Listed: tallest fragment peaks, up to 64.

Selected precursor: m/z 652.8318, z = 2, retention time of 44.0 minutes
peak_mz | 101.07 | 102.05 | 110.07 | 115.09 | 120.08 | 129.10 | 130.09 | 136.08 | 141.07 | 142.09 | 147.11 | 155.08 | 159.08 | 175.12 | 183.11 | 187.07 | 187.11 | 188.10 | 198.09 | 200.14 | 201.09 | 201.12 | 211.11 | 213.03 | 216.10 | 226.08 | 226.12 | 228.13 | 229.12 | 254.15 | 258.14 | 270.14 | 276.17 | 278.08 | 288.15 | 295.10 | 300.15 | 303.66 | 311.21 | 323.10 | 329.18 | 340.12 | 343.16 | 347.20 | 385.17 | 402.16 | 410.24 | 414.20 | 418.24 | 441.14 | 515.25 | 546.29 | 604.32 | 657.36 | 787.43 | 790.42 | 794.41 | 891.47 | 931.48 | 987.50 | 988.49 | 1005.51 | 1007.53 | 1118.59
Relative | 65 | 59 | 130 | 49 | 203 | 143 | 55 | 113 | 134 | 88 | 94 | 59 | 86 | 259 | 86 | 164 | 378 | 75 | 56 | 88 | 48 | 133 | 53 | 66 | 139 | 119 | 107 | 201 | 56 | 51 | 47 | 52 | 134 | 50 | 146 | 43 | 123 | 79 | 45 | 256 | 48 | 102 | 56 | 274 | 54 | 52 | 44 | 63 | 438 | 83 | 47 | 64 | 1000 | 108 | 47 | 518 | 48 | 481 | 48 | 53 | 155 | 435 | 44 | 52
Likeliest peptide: ADINTK(cm)WAATR, favoured, 75%
Fragment matches:
| m/z | ion |
|---|---|
| 159.08 | a2 |
| 175.12 | y1 |
| 187.07 | b2 |
| 188.10 | internal NT-CO |
| 198.09 | internal NT-H2O |
| 200.14 | internal IN-CO |
| 201.12 | internal DI-CO |
| 216.10 | internal NT |
| 228.13 | internal IN |
| 229.12 | internal DI |
| 270.14 | internal TK(cm)-H2O |
| 276.17 | y2 |
| 288.15 | internal TK(cm) |
| 300.15 | b3 |
| 329.18 | internal INT |
| 343.16 | internal DIN |
| 347.20 | y3 |
| 414.20 | b4 |
| 418.24 | y4 |
| 515.25 | b5 |
| 604.32 | y5 |
| 790.42 | y6 |
| 891.47 | y7 |
| 987.50 | y8-H2O |
| 988.49 | y8-NH3 |
| 1005.51 | y8 |
| 1118.59 | y9 |

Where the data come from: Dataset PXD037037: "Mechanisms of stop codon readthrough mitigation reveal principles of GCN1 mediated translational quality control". Species in the dataset: Caenorhabditis elegans and Homo sapiens. The peptides result from digestion with trypsin. The mass spectrometer used was Q Exactive HF, with HCD as the fragmentation method.